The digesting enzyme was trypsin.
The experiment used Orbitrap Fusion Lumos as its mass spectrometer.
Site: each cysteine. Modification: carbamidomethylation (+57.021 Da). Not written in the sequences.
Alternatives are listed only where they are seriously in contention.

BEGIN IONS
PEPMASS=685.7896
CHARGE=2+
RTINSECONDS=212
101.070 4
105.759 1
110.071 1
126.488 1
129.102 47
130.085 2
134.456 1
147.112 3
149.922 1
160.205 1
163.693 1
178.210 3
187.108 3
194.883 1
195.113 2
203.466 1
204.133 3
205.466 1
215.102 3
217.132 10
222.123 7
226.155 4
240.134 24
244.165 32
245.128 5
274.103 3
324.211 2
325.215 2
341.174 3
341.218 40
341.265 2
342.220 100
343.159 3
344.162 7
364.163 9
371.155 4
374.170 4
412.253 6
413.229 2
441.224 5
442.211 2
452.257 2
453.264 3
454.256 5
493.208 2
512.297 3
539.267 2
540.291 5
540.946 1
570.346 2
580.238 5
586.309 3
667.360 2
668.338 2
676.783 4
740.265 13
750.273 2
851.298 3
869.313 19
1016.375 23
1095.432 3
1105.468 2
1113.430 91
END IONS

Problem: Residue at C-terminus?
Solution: K, that is, lysine.

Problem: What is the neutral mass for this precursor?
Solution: 1369.565 Da, which is the difference m/z − 1.00728 multiplied by 2.

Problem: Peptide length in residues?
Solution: The peptide is 11 residues long.

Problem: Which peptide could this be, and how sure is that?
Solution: EKPFECSECGK
Estimated confidence: confident

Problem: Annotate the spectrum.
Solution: 147.112: y1, 204.133: y2, 364.163: y3, 493.208: y4, 580.238: y5, 740.265: y6, 869.313: y7, 1016.375: y8, 1113.430: y9, 129.102: y1-H2O, 130.085: y1-NH3, 187.108: y2-NH3, 851.298: y7-H2O, 1095.432: y9-H2O, 240.134: b2-H2O, 676.783: precursor-H2O(2+), 374.170: internal PFE, 750.273: internal PFECSE

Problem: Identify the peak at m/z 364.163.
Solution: The ion y3 gives the peak at m/z 364.163; it corresponds to the last 3 residues (CGK), charge 1+.

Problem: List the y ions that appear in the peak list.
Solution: y1, y2, y3, y4, y5, y6, y7, y8 and y9.

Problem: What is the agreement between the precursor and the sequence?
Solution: Theoretical m/z 685.7894; mass error +0.3 ppm.

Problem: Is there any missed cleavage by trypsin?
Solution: None were missed.